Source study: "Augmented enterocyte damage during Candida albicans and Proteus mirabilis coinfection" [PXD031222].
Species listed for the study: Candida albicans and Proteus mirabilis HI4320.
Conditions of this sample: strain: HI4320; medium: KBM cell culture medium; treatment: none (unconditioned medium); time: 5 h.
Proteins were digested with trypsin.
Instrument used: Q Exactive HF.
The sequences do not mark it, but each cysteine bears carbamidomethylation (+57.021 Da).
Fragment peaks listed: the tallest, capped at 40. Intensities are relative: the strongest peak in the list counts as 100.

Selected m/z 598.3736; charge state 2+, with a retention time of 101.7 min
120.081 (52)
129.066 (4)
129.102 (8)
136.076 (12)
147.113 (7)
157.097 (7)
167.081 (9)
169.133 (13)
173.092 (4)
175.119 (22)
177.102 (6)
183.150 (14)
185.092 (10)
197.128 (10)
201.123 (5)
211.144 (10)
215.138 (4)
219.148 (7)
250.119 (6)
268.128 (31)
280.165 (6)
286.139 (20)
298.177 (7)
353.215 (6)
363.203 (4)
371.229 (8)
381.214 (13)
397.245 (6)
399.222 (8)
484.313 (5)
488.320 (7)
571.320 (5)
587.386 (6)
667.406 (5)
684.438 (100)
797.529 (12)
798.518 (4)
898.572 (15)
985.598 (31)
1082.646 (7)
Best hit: LPSTLPVTVIR
Estimated confidence: 99%
Also possible: none close
Mass error: -0.8 ppm | Matched intensity: 75% | Cleavages seen: 8 of 10 | Taxon: Proteus mirabilis | Neutral mass: 1194.733 Da | Stretches of unproven order: T8-I10
Peak labels: 684.44 [y6], 268.13 [int(PST-H2O)], 985.60 [y9], 175.12 [y1], 286.14 [int(PST)], 898.57 [y8], 183.15 [a2], 381.21 [b4-H2O], 169.13 [int(PV-CO)], 797.53 [y7], 197.13 [int(PV)], 211.14 [b2], 185.09 [int(PS)], 167.08 [int(PS-H2O)], 399.22 [b4], 371.23 [a4], 298.18 [b3], 1082.65 [y10], 157.10 [int(PS-CO)], 488.32 [y4], 280.17 [b3-H2O], 587.39 [y5], 397.25 [int(PVTV)], 201.12 [int(VT)], 667.41 [y6-NH3], 215.14 [int(TL)]